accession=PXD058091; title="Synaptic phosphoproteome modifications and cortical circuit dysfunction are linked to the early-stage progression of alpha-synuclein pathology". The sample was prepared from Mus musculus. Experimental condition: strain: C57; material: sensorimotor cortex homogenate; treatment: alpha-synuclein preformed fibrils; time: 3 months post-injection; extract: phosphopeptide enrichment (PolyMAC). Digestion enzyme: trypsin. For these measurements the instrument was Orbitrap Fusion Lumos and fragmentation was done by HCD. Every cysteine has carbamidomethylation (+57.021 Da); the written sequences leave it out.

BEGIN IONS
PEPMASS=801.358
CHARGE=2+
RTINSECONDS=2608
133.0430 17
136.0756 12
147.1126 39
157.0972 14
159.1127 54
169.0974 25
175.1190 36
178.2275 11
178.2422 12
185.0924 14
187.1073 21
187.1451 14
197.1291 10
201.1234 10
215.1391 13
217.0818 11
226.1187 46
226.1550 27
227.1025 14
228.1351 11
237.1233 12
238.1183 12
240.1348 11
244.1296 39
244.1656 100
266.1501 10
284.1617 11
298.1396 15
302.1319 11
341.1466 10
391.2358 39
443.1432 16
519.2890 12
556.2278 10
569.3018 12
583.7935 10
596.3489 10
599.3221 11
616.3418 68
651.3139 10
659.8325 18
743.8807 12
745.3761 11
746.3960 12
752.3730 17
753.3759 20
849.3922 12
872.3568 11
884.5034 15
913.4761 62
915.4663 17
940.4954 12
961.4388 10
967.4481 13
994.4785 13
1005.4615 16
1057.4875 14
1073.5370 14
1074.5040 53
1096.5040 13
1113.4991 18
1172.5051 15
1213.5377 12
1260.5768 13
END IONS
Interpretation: SVDKS[+79.9663]DEELQFPK
Probability: 0.99
Mods: phosphorylation on S5
Explained intensity: 36%
Bonds covered: 7 of 12
Source protein: Protein spire homolog 1 (Spire1, Q52KF3)
Taxon: Mus musculus
Residues whose order the peaks leave open: S1-V2, S5-L9
Assignments:
* 147.11 = y1
* 244.17 = y2
* 391.24 = y3
* 519.29 = y4
* 1172.51 = y9
* 187.11 = b2
* 302.13 = b3
* 226.16 = y2-H2O
* 1074.50 = y9-H3PO4
* 169.10 = b2-H2O
* 872.36 = b8-H3PO4
* 1113.50 = b10-H3PO4
* 1260.58 = b11-H3PO4
* 159.11 = a2
* 752.37 = parent-H3PO4(2+)